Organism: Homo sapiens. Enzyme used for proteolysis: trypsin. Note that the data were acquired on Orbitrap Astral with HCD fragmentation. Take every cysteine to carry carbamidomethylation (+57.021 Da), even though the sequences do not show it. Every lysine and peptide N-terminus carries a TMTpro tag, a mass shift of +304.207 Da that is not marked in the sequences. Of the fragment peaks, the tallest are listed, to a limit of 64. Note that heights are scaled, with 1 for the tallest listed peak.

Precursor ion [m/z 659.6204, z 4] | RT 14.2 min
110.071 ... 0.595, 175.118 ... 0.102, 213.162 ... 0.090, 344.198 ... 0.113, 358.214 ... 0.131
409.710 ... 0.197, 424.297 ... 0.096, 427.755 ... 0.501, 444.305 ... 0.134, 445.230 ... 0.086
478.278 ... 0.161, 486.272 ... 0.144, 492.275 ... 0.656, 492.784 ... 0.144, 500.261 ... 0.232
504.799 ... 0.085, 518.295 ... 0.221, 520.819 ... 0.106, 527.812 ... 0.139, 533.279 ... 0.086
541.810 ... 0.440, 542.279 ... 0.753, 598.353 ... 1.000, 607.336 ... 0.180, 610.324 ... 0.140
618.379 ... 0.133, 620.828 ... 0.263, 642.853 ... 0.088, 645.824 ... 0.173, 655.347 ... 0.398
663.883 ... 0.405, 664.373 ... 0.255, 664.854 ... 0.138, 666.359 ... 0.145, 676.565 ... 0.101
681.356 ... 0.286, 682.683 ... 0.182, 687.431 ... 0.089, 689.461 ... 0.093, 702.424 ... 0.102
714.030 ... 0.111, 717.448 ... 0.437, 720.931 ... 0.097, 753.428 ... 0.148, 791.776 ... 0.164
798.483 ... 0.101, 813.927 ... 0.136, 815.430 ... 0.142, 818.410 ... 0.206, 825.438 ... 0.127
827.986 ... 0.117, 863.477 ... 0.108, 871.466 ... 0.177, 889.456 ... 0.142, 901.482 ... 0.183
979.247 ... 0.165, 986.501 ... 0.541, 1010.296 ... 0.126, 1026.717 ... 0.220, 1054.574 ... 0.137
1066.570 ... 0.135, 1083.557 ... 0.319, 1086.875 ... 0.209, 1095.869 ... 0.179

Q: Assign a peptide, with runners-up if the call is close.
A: LEAVHEVLMLLPPAHYETLR 99%

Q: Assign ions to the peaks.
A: 110.071 [imm. H], 175.118 [y1], 344.198 [internal-VLM], 358.214 [internal-LML], 409.710 [y6^2+], 427.755 [b5^2+], 445.230 [y7^2+], 492.275 [b6^2+], 518.295 [y4], 533.279 [y9-18^2+], 541.810 [b7^2+], 542.279 [y9^2+], 598.353 [b8^2+], 618.379 [b3], 663.883 [b9^2+], 681.356 [y5], 717.448 [b4], 818.410 [y6], 889.456 [y7], 986.501 [y8], 1083.557 [y9]

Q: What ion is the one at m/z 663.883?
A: The signal at m/z 663.883 corresponds to b9^2+, namely the first 9 residues (LEAVHEVLM), charge 2+.